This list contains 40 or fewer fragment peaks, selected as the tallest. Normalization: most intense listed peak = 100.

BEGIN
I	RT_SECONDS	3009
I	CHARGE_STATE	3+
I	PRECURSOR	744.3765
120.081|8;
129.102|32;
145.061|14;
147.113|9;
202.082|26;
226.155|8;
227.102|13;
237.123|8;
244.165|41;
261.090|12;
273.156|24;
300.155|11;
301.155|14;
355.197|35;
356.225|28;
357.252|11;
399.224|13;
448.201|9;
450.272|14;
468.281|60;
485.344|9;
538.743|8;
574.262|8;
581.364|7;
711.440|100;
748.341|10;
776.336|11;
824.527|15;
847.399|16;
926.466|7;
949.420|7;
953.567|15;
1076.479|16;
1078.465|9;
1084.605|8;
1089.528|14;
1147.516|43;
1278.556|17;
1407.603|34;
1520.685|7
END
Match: SGGVFYHVNDAMEIPEKLPK
Reliability: very high
Mods: none
Elemental formula: C101H155N25O30S
Precursor mass error: -0.7 ppm
Matched intensity: 79%
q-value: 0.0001
Observed mass: 2230.108 Da
Order taken from the database: S1-G2, V4-H7, V8-D10, P15-E16
Identified fragments:
m/z 711.440: y6
m/z 468.281: y8-H2O^2
m/z 1147.516: b11
m/z 244.165: y2
m/z 355.197: PEK internal
m/z 1407.603: b13
m/z 129.102: y1-H2O
m/z 356.225: y6^2
m/z 202.082: b3
m/z 1278.556: b12
m/z 1076.479: b10
m/z 824.527: y7
m/z 953.567: y8
m/z 145.061: b2
m/z 227.102: PE internal
m/z 261.090: ME internal
m/z 357.252: y3
m/z 748.341: b7
m/z 448.201: FYH internal
m/z 147.113: y1
m/z 485.344: y4
m/z 120.081: imm(F)
m/z 1084.605: y9
m/z 226.155: y2-H2O
m/z 574.262: b11^2
m/z 538.743: b10^2
m/z 1520.685: b14

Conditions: Recorded for this sample: organism: Metallosphaera javensis; material: whole cells; treatment: none (host monoculture). Digestion was done with trypsin. Fragment spectra were generated by HCD and measured on Orbitrap Exploris 480.